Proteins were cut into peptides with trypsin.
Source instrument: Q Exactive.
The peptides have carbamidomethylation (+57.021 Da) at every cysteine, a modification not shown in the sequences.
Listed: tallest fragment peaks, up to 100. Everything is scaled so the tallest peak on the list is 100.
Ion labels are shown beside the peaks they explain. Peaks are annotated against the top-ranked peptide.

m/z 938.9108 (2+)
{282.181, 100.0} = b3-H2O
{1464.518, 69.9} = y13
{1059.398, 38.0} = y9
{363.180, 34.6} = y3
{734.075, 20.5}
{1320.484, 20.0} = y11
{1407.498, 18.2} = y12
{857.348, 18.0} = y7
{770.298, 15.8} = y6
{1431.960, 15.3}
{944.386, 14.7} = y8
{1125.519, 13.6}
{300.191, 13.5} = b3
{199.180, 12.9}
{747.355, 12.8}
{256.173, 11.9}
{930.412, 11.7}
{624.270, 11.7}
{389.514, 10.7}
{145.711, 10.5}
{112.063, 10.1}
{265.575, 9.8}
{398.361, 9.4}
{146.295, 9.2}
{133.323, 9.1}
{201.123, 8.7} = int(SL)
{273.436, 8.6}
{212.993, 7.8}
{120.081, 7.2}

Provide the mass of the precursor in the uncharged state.
In daltons, 1875.807, from (m/z − 1.00728) × 2.

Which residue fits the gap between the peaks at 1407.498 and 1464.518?
For a gap of 57.020, the match is glycine (G), with residue mass 57.021.

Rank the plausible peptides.
VSLIGSCTN(deam)SSYEDMGR 98%